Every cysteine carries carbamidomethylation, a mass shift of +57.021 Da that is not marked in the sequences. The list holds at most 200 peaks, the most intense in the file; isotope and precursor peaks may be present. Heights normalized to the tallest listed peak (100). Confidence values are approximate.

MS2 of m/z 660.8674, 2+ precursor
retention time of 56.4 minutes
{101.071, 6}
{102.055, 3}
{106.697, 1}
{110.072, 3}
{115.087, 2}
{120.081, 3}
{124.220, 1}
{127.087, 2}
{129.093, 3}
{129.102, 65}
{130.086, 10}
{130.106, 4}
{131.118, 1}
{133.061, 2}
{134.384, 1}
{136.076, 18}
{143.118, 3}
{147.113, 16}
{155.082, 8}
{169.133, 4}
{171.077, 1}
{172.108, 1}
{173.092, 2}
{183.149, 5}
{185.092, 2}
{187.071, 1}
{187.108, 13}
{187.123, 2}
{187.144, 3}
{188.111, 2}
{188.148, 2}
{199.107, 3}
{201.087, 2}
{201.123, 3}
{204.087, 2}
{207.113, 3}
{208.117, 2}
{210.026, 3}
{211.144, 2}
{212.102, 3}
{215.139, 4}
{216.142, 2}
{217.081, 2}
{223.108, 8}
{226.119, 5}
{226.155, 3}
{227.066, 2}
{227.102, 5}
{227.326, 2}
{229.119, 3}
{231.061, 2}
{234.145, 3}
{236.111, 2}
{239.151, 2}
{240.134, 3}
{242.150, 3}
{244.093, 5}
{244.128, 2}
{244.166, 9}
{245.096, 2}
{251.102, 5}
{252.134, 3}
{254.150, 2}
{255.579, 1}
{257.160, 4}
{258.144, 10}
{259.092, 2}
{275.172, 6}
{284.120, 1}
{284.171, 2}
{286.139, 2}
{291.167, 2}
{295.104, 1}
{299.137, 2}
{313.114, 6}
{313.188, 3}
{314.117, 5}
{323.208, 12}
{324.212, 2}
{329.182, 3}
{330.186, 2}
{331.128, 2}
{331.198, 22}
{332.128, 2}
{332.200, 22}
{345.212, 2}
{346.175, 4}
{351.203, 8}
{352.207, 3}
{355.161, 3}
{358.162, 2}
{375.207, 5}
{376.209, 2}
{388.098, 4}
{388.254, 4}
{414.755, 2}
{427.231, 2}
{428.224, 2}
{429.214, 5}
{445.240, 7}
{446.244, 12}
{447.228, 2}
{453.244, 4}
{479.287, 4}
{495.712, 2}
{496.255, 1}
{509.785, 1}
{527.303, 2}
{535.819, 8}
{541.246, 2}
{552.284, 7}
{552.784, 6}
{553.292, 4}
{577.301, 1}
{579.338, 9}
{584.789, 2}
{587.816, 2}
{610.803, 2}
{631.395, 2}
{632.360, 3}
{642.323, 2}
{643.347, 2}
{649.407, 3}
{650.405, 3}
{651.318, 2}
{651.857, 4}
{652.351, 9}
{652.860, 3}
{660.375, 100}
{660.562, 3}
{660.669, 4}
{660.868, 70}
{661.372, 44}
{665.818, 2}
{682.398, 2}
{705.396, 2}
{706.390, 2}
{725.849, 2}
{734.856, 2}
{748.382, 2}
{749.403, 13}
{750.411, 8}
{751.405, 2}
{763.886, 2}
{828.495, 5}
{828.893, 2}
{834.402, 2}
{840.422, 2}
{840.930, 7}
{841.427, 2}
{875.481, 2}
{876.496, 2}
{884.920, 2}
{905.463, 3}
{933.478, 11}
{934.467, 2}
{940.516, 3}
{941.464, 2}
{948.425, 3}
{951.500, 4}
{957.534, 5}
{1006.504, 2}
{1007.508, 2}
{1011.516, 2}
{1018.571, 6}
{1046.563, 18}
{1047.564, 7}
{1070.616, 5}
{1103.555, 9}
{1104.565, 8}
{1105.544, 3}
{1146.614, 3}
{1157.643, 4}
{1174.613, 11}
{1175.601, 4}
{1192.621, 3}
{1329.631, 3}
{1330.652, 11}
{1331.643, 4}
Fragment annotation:
147.113: y1
275.172: y2
388.254: y3
828.495: y7
414.755: y7^2+
957.534: y8
1070.616: y9
535.819: y9^2+
1157.643: y10
579.338: y10^2+
251.102: b2
834.402: b7
933.478: b8
1046.563: b9
1174.613: b10
587.816: b10^2+
129.102: y1-H2O
130.086: y1-NH3
257.160: y2-H2O
258.144: y2-NH3
940.516: y8-NH3
527.303: y9-NH3^2+
346.175: b3-H2O
223.108: a2
1018.571: a9
651.857: prec-H2O^2+
652.351: prec-NH3^2+
660.868: prec^2+
101.071: imm Q
102.055: imm E
136.076: imm Y
130.106: y1-H2O iso1
661.372: prec^2+ iso1
1047.564: b9 iso1
Candidate: YSLEQRGVLQK
P(correct): 0.99
Modified residues: none | Molecular formula: C58H97N17O18 | Monoisotopic mass: 1319.7197 Da | Intensity explained: 40% | Bond coverage: 8 of 10 | Protein: NCK-interacting protein with SH3 domain (NCKIPSD, Q9NZQ3) | Location: 85-95

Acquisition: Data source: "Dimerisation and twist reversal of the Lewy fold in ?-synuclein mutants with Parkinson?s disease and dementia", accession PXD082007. Sample from Homo sapiens. Proteolysis: trypsin. Dissociation method: HCD.